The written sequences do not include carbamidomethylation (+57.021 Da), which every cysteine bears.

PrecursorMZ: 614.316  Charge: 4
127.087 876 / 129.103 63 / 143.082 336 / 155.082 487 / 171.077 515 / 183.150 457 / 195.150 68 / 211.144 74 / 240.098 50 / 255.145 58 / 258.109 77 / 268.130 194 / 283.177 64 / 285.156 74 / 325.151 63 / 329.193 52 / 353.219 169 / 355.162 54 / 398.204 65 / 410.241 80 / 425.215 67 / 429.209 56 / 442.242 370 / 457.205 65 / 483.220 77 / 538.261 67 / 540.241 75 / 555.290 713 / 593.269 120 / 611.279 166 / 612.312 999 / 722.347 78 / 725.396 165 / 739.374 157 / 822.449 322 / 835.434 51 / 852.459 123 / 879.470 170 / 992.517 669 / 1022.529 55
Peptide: GPP[Oxidation]GSAGAPGKDGLNGLP[Oxidation]GPIGP[Oxidation]P[Oxidation]GPR
Estimated confidence: moderate, 70%
Alternatives: other (very weak, 30%)
Precursor neutral mass: 2453.235 Da
Assigned peaks: a2 (127.087), int. P[Oxidation]G-CO (143.082), b2 (155.082), int. P[Oxidation]G (171.077), int. PI-CO (183.150), int. PI (211.144), int. P[Oxidation]GS-H2O (240.098), y2-NH3 (255.145), int. P[Oxidation]GS (258.109), b3 (268.130), int. PGK (283.177), int. GLN (285.156), b4 (325.151), y3 (329.193), int. PP[Oxidation]GS (355.162), int. PGKD (398.204), y4-NH3 (425.215), y4 (442.242), int. P[Oxidation]GSAGA (457.205), b6 (483.220), y5-NH3 (538.261), b7 (540.241), y5 (555.290), b8-H2O (593.269), b8 (611.279), y6 (612.312), y7 (725.396), y8 (822.449), y9 (879.470), y10 (992.517)

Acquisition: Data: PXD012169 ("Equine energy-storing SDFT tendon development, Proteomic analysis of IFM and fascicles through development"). In terms of species, the sample is from Equus caballus. Conditions of this sample: material: superficial digital flexor tendon fascicles; time: 1-2 years. Protease: trypsin. MS/MS acquired on Q Exactive.